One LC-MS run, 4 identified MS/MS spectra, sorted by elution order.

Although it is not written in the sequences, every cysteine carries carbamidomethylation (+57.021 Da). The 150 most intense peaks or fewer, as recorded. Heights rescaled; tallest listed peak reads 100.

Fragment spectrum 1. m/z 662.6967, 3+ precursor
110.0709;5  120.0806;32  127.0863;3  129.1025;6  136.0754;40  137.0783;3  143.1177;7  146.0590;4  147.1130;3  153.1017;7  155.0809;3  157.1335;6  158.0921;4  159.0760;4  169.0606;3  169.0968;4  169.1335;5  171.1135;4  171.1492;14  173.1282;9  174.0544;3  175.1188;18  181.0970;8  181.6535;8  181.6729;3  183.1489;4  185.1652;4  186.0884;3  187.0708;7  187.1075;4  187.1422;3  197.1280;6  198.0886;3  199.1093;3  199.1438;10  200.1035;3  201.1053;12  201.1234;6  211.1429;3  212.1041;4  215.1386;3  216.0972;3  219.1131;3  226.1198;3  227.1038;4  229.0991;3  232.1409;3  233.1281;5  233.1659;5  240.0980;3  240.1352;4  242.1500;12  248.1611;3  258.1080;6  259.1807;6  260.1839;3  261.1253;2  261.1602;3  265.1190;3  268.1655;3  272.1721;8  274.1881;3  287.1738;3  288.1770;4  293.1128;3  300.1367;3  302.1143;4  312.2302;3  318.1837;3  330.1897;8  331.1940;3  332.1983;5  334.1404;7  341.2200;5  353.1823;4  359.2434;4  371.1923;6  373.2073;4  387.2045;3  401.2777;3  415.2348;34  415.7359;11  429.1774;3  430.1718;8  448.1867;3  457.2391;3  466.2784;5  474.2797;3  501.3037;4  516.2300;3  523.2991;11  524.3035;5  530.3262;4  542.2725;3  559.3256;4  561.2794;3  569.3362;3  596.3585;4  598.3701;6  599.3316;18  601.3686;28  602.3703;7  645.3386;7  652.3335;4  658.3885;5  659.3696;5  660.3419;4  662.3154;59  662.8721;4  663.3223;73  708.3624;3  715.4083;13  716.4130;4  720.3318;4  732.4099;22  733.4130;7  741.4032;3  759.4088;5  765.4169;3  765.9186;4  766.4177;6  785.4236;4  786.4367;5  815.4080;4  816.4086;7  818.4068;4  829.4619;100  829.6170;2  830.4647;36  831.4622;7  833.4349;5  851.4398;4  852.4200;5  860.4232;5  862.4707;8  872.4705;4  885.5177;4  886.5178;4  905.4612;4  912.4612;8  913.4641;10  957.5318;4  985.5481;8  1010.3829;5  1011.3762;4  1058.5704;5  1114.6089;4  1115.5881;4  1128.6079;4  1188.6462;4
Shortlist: {"VVIQEW(+3.99)IEGVPMAEIIR": "highly likely"}
Calculated monoisotopic mass: 1985.0656 Da | Intensity explained: 32%
Peak annotations: 829.4619 = y7+; 830.4647 = y7+ M+1; 415.2348 = y7++; 601.3686 = y5+; 732.4099 = y6+; 175.1188 = y1+; 171.1492 = a2+; 415.7359 = y7++ M+1; 199.1438 = b2+; 430.1718 = int QEW(+3.99)-H2O; 985.5481 = y9+; 733.4130 = y6+ M+1; 602.3703 = y5+ M+1; 831.4622 = y7+ M+2; 371.1923 = int IQE; 341.2200 = int VIQ; 1058.5704 = b9+; 759.4088 = b6+; 158.0921 = y1-NH3+; 530.3262 = y4+; 872.4705 = b7+; 1114.6089 = y10+; 353.1823 = int IQE-H2O; 741.4032 = b6-H2O+; 448.1867 = int QEW(+3.99); 569.3362 = b5+; 312.2302 = b3+; 300.1367 = int PMA

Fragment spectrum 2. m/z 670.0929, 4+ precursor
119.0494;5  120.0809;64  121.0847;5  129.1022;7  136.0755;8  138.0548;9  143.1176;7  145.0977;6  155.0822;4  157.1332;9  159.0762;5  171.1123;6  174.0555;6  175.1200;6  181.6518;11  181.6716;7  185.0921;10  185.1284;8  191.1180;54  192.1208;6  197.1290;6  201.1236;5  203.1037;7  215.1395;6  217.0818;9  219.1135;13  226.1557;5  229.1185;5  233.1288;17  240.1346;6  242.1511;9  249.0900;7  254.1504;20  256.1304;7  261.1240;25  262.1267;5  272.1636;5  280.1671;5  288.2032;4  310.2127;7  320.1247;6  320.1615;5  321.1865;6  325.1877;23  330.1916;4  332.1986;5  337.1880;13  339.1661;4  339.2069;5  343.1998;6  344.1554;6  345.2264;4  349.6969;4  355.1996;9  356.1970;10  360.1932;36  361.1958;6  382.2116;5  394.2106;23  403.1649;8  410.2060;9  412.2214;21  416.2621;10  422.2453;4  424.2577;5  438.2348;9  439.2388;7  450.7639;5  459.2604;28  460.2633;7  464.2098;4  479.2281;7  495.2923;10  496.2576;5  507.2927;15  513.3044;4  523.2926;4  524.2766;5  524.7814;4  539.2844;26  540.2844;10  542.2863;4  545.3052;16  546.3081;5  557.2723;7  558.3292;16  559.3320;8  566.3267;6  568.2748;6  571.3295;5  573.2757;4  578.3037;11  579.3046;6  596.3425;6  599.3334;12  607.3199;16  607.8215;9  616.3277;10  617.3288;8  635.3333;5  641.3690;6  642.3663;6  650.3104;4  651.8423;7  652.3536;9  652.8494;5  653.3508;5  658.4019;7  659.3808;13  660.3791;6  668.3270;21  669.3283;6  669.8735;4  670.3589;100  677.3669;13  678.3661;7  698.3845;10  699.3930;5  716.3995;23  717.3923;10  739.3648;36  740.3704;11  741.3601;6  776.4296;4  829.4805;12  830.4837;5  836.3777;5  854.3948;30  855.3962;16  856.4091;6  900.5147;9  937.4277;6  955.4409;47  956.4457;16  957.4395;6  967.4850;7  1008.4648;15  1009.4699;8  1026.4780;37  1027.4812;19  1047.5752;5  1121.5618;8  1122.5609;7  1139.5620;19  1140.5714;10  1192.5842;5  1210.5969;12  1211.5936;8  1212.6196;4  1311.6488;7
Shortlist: {"AFPYVVVTGIAM(+15.99)TTALATDAETTW(+3.99)K": "highly likely"}
Calculated monoisotopic mass: 2676.3357 Da | Intensity explained: 47%
Peak annotations: 120.0809 = Imm-F; 191.1180 = a2+; 955.4409 = y8+; 1026.4780 = y9+; 739.3648 = y6+; 360.1932 = int PYV; 854.3948 = y7+; 459.2604 = int PYVV; 539.2844 = y4+; 668.3270 = y5+; 254.1504 = int TGI-H2O; 1027.4812 = y9+ M+1; 1139.5620 = y10+; 558.3292 = int PYVVV; 956.4457 = y8+ M+1; 855.3962 = y7+ M+1; 1008.4648 = y9-H2O+; 219.1135 = b2+; 677.3669 = b6+; 659.3808 = int PYVVVT; 337.1880 = y2+; 1210.5969 = y11+; 740.3704 = y6+ M+1; 578.3037 = b5+; 1140.5714 = y10+ M+1; 540.2844 = y4+ M+1; 242.1511 = int GIA; 438.2348 = y3+; 136.0755 = Imm-Y; 1211.5936 = y11+ M+1; 1009.4699 = y9-H2O+ M+1; 559.3320 = int PYVVV M+1; 479.2281 = b4+; 1311.6488 = y12+; 460.2633 = int PYVV M+1; 678.3661 = b6+ M+1; 129.1022 = y1-H2O+; 192.1208 = a2+ M+1; 361.1958 = int PYV M+1; 343.1998 = int TGIA; 660.3791 = int PYVVVT M+1; 937.4277 = y8-H2O+; 579.3046 = b5+ M+1; 669.3283 = y5+ M+1; 121.0847 = Imm-F M+1; 836.3777 = y7-H2O+; 320.1615 = y2-NH3+; 1192.5842 = y11-H2O+; 272.1636 = int TGI; 650.3104 = y5-H2O+; 776.4296 = b7+

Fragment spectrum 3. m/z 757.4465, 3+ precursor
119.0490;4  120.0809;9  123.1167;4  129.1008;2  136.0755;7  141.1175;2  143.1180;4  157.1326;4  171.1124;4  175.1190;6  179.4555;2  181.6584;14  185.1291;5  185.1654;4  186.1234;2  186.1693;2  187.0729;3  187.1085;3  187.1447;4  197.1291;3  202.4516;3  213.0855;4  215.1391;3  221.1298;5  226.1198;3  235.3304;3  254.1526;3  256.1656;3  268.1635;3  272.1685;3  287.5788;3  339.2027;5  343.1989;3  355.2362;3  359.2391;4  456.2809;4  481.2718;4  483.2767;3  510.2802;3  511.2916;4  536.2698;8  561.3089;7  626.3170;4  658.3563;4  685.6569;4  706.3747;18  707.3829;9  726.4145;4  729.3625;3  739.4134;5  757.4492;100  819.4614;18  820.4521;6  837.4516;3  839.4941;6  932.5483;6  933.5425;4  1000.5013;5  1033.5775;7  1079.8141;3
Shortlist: {"LATAVAAQLVAGGLTIIGITGSSGK as its M+1 isotope": "highly likely"}
Calculated monoisotopic mass: 2268.3053 Da | Intensity explained: 28%
Peak annotations: 706.3747 = y8+; 819.4614 = y9+; 707.3829 = y8+ M+1; 536.2698 = y6+; 1033.5775 = y11+; 932.5483 = y10+; 839.4941 = b9+; 185.1291 = b2+; 339.2027 = b4-H2O+; 456.2809 = b5+; 726.4145 = b8+; 157.1326 = a2+; 343.1989 = int ATAV; 187.1085 = y2-NH3+; 268.1635 = b3-H2O+; 186.1234 = y2-H2O+; 129.1008 = y1-H2O+

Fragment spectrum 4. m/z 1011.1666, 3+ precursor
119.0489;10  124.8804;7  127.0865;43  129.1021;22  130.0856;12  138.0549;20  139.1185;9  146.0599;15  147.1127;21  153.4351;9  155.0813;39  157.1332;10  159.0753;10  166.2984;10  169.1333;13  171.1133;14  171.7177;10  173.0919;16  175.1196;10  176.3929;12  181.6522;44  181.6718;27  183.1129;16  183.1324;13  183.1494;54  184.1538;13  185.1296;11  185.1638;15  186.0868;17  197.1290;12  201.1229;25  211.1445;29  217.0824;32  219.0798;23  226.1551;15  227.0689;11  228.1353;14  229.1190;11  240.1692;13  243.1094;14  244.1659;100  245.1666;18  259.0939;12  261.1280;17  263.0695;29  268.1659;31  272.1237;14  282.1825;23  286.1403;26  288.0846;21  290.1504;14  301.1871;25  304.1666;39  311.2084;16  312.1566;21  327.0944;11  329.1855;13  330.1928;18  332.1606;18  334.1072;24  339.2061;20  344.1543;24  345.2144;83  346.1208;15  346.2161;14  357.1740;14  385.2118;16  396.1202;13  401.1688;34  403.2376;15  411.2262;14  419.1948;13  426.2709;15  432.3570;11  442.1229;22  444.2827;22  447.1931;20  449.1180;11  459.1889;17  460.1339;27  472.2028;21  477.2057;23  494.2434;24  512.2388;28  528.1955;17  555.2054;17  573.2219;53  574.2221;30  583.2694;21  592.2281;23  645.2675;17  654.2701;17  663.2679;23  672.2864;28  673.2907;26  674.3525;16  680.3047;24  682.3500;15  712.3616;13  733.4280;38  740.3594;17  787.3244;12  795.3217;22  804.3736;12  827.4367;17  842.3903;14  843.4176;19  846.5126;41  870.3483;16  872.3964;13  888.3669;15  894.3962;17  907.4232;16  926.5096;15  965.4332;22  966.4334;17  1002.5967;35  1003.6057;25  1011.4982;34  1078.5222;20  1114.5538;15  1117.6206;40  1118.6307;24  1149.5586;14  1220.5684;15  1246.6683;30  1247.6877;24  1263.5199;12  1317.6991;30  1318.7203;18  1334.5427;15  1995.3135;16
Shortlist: {"DGDGDLVDTLM(+15.99)DAIGPLAEDGVIW(+3.99)VVTPK": "highly likely"}
Calculated monoisotopic mass: 3030.4743 Da | Intensity explained: 42%
Peak annotations: 244.1659 = y2+; 345.2144 = y3+; 573.2219 = b6+; 846.5126 = y7+; 1117.6206 = y10+; 733.4280 = y6+; 1002.5967 = y9+; 401.1688 = int DGDL; 268.1659 = int IGP; 1317.6991 = y12+; 574.2221 = b6+ M+1; 1246.6683 = y11+; 672.2864 = b7+; 460.1339 = b5+; 286.1403 = int GDL; 1003.6057 = y9+ M+1; 334.1072 = int M(+15.99)DA; 1118.6307 = y10+ M+1; 477.2057 = int DTLM(+15.99); 282.1825 = int PLA; 444.2827 = y4+; 129.1021 = y1-H2O+; 442.1229 = b5-H2O+; 583.2694 = int PLAEDG; 147.1127 = y1+; 288.0846 = b3+; 339.2061 = int AIGP; 447.1931 = int LM(+15.99)DA; 245.1666 = y2+ M+1; 654.2701 = b7-H2O+; 555.2054 = b6-H2O+; 870.3483 = b9-H2O+; 385.2118 = int GDLV; 226.1551 = y2-H2O+; 426.2709 = y4-H2O+; 888.3669 = b9+; 1334.5427 = b13+; 403.2376 = int VIW(+3.99); 411.2262 = int PLAE; 346.2161 = y3+ M+1; 272.1237 = int DGV; 1263.5199 = b12+; 787.3244 = b8+; 130.0856 = y1-NH3+; 327.0944 = b4-H2O+

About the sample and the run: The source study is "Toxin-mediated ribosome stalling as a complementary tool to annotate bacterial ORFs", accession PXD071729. This sample is of Mycobacterium tuberculosis H37Rv origin. Proteins were subjected to digestion with trypsin. Instrument = Orbitrap Eclipse.